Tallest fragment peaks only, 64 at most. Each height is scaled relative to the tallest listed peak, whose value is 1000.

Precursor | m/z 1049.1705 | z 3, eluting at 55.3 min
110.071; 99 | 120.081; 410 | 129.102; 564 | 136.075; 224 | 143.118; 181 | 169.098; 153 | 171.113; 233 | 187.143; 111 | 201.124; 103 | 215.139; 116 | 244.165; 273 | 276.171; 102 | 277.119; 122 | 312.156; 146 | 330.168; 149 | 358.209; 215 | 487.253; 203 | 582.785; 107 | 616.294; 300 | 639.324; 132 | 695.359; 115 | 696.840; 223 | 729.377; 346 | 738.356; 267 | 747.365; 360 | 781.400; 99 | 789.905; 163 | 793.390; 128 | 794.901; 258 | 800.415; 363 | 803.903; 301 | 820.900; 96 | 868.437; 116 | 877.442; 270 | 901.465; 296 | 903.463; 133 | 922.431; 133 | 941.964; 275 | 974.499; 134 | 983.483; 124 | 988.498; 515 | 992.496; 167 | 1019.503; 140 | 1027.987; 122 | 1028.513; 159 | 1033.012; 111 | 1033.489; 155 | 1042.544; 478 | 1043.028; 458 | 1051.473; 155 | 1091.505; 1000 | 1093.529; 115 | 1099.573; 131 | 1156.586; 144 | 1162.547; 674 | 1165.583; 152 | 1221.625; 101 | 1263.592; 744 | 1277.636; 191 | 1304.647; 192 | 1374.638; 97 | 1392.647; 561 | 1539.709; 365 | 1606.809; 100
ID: FKKEMEEELLDTLFETACSTALEENPK 99%
Modified residues: none | Formula: C137H217N31O49S2 | Calculated mass: 3144.4883 Da | Precursor error: +0.4 ppm | Share of listed intensity explained: 69% | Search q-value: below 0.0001 | Protein match: Trigger factor (tig, B2UQZ3) | Protein positions: 58-84 | Neutral mass: 3144.490 Da | Stretches of unproven order: F1-K2, K3-E6, P26-K27
Assigned peaks: [(120.08, "imm F"), (129.10, "y_1-H2O+"), (187.14, "TL-CO internal"), (215.14, "TL internal"), (244.17, "y_2+"), (276.17, "b_2+"), (277.12, "FE internal"), (312.16, "LDT-H2O internal"), (330.17, "LDT internal"), (358.21, "y_3+"), (487.25, "y_4+"), (582.79, "b_9++"), (616.29, "y_5+"), (639.32, "b_10++"), (696.84, "b_11++"), (729.38, "y_6+"), (738.36, "b_12-H2O++"), (747.37, "b_12++"), (793.39, "b_6+"), (794.90, "b_13-H2O++"), (800.42, "y_7+"), (803.90, "b_13++"), (868.44, "b_14-H2O++"), (877.44, "b_14++"), (901.47, "y_8+"), (922.43, "b_7+"), (941.96, "b_15++"), (983.48, "b_16-H2O++"), (988.50, "y_9+"), (992.50, "b_16++"), (1019.50, "b_17-NH3++"), (1051.47, "b_8+"), (1091.51, "y_10+"), (1162.55, "y_11+"), (1263.59, "y_12+"), (1277.64, "b_10+"), (1539.71, "y_14+"), (1606.81, "b_13+")]

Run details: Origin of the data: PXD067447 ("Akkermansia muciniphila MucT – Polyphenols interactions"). Organism of origin: Akkermansia muciniphila ATCC BAA-835. Experimental condition: strain: MucT (ATCC BAA-835); material: cells; medium: basal medium; treatment: vehicle control; time: 21 h. Proteolysis was carried out with trypsin. MS/MS on Orbitrap Exploris 480, fragmentation by HCD.